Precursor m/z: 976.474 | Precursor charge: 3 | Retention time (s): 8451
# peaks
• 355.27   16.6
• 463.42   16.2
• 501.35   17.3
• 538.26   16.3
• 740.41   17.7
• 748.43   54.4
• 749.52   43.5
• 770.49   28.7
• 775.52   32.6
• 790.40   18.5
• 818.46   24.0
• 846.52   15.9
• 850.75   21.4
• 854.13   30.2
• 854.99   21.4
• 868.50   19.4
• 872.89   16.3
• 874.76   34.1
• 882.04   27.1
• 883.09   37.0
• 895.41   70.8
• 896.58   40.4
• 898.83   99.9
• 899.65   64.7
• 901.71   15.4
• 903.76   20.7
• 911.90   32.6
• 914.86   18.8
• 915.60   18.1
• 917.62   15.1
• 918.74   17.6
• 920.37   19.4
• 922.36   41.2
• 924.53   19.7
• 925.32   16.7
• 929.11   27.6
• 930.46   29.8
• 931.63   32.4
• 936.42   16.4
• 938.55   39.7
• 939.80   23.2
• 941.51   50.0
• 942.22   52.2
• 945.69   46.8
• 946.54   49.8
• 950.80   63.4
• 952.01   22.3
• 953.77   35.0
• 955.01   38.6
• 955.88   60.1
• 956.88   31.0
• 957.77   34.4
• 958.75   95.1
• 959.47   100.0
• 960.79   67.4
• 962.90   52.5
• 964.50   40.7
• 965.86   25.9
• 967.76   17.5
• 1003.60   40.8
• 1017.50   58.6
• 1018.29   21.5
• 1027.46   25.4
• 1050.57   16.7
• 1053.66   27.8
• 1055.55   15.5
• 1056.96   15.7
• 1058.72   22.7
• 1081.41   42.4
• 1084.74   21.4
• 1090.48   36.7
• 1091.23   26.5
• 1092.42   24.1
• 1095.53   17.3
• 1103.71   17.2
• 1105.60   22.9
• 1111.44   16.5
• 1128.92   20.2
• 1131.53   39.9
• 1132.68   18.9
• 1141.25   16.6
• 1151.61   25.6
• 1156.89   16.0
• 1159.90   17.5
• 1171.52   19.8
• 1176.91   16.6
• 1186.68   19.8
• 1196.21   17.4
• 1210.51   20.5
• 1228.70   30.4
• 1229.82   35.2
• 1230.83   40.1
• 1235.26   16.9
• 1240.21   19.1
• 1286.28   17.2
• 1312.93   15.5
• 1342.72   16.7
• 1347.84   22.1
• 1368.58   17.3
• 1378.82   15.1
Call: [+57.0215]-IFTENIVEQPC[+57.0215]PDVFWFPIFSER (prob. 80%); anything else (prob. 20%)
Neutral mass: 2926.400 Da
Interpreted peaks:
* 538.26 = y4
* 748.43 = y6
* 895.41 = y7
* 1081.41 = y8
* 770.49 = y12(2+)
* 898.83 = y14(2+)
* 962.90 = y15(2+)
* 1027.46 = y16(2+)
* 775.52 = b6
* 1003.60 = b8
* 1131.53 = b9
* 1090.48 = b17(2+)
* 1312.93 = b21(2+)
* 1186.68 = b19-H2O(2+)
* 850.75 = y13(2+) or b14(2+)
* 1210.51 = b10-H2O or y9-H2O
* 1228.70 = y9 or b10
* 896.58 = y7 iso1
* 1132.68 = b9 iso1

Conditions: Sample species: Rattus norvegicus. The sample: strain: A10 (ATCC CRL-1476); material: aortic vascular smooth muscle cells; medium: high glucose DMEM with 10% fetal bovine serum; treatment: anti-beta-catenin antibody pull-down; extract: immunoprecipitate eluate. The enzyme used for digestion was trypsin. The peptide ions were fragmented by CID; the mass spectrometer was LTQ Orbitrap Elite. Expect fragment mass errors of up to 0.5 m/z.